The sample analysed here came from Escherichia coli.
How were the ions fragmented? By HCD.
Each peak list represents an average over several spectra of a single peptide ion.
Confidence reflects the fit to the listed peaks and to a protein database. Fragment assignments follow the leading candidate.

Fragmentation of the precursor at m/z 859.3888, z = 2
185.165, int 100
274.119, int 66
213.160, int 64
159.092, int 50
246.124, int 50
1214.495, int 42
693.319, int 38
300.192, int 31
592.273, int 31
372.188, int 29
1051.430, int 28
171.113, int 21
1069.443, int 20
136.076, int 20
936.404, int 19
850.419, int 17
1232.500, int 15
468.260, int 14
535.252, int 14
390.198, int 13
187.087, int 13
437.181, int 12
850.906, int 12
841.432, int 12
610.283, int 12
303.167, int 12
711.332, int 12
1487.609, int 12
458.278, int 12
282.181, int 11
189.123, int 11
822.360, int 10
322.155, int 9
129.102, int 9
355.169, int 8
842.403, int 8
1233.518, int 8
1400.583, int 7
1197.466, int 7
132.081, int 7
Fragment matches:
ion	m/z
y1 +K(+42.01)	189.123
y2 +N	303.167
y3 +S	390.198
y5 +GY	610.283
y6 +T	711.332
y9 +DNE	1069.443
y10 +Y	1232.500
b2 +LV	213.160
b3 +S	300.192
y1-H2O	171.113
y3-H2O	372.188
y4-H2O	535.252
y5-H2O	592.273
y6-H2O	693.319
y7-H2O	822.360
y8-H2O	936.404
y9-H2O	1051.430
y10-H2O	1214.495
y11-H2O	1400.583
y12-H2O	1487.609
b3-H2O	282.181
b4-H2O	468.260
a2	185.165
internal SW-CO	246.124
internal SW	274.119
internal SWY	437.181
immonium Y	136.076
immonium W	159.092
y10 isotope	1233.518
Top candidate: LVSWYDNETGYSNK(+42.01)
Estimated confidence: 0.99
Species: Escherichia coli
Residues whose order the peaks leave open: L1-V2, D6-E8, G10-Y11